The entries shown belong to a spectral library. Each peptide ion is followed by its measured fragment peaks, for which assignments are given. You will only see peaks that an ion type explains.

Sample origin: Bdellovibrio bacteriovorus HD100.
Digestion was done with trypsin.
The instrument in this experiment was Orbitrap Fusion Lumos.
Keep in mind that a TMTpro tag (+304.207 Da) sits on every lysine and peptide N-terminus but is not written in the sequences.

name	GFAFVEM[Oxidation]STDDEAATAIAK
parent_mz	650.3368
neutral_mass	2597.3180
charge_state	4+
      mass         RA annotation
================================
   120.080        174 F immonium
   229.118         40 internal VE
   235.075         22 internal M[Oxidation]S
   259.074         52 internal EM[Oxidation]-H2O
   277.084         45 internal EM[Oxidation]
   305.213         44 intact tag
   316.112         30 internal DEA
   360.102         36 internal DDE
   362.235         37         b1
   376.154         23 internal VEM[Oxidation]
   376.186         27 internal FVE
   419.139         40 internal STDD
   451.319        592         y1
   481.308         18         a2
   509.303        139         b2
   522.355       1000         y2
   580.340        570         b3
   635.440        281         y3
   699.414         93         a4
   706.475        107         y4
   727.408        869         b4
   798.485         43         a5
   807.525         62         y5
   826.475        367         b5
   955.518        226         b6
  1102.553         97         b7
  1189.596         22         b8
$$$$
Match confidence: secure, 99%

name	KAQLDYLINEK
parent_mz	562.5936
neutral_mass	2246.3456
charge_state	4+
      mass         RA annotation
================================
   136.075        292 Y immonium
   281.679         22   y2-H2O++
   305.214         80 intact tag
   369.262         40       b1++
   404.781         60       b2++
   451.320        341         y1
   468.810        183       b3++
   580.363        102         y2
   582.865       1000       b5++
   664.396        630       b6++
   677.377         64     y3-NH3
   694.406        209         y3
   720.939        186       b7++
   790.461         30     y4-NH3
   807.490         38         y4
$$$$
Match confidence: secure, 99%

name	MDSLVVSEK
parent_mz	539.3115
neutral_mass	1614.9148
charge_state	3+
      mass         RA annotation
================================
   305.213        216 intact tag
   436.253         40         b1
   451.318       1000         y1
   533.323        763       y7++
   551.282         78         b2
   580.360        105         y2
   638.311        244         b3
   667.395        193         y3
   723.401         88         a4
   751.395        374         b4
   766.459         62         y4
   850.461        136         b5
$$$$
Match confidence: secure, 99%

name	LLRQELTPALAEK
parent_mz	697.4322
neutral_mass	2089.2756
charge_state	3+
      mass         RA annotation
================================
   305.214        312 intact tag
   390.303        154         a1
   418.298        134         b1
   451.319       1000         y1
   466.791        157       y6++
   472.795        239       b5++
   579.864        291       b7++
   580.363        650         y2
   651.399        389         y3
   663.906        540       b9++
   720.449        419      b10++
   755.966        224      b11++
   932.586        253         y6
  1158.708        199         b7
  1639.983        176        b12
$$$$
Match confidence: secure, 99%